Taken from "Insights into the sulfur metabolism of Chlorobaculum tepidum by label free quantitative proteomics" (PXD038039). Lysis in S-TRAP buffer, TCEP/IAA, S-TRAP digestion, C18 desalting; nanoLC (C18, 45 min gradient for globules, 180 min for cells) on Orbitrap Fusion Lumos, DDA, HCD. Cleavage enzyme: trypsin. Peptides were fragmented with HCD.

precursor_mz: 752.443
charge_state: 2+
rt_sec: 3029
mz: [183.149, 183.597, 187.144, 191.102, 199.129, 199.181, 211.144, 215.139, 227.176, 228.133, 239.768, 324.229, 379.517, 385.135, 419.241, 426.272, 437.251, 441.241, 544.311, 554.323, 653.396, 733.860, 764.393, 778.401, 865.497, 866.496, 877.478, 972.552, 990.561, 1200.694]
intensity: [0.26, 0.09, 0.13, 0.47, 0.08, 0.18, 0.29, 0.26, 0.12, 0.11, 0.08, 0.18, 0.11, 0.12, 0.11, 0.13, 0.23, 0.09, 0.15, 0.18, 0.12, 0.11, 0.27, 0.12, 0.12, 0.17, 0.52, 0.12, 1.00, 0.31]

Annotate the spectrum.
y2 = 191.102; b4 = 437.251; b7 = 764.393; b8 = 877.478; b9 = 990.561; b10²⁺ = 544.311; b11 = 1200.694; b4-H2O = 419.241; b9-H2O = 972.552; int. IP-CO = 183.149; int. LT-CO = 187.144; int. II-CO = 199.181; int. IP = 211.144; int. LT = 215.139; int. II = 227.176; int. IIP = 324.229

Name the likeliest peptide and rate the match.
LVSHPTEIIPLLTA (confidence 0.99)

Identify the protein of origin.
phosphoglycolate phosphatase (gph, Q8KE05), residues 212 to 225.